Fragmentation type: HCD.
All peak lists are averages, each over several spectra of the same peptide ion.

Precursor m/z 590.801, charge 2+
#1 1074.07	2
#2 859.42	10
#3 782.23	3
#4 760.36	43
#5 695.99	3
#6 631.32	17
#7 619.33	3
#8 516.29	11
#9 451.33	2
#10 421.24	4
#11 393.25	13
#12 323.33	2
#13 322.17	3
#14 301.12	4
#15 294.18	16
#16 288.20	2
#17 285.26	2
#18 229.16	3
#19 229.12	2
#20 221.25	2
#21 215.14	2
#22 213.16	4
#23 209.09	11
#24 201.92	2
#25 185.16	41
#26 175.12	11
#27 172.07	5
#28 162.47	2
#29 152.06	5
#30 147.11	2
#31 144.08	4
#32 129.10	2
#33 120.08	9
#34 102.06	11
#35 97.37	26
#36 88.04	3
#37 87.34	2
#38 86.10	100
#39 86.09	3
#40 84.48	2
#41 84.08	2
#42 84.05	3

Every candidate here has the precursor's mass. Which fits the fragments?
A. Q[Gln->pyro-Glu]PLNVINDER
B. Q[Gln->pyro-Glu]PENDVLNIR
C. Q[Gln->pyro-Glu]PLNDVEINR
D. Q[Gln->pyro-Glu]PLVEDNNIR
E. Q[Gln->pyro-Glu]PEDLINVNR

D, i.e. Q[Gln->pyro-Glu]PLVEDNNIR.

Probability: 0.99
Peak identities:
  84.05 a1
  86.10 imm L/I
  88.04 imm D
  102.06 imm E
  175.12 y1
  185.16 int. LV-CO
  209.09 b2
  213.16 int. LV
  229.12 int. VE
  288.20 y2
  294.18 a3
  322.17 b3
  393.25 a4
  421.24 b4
  516.29 y4
  631.32 y5
  760.36 y6
  859.42 y7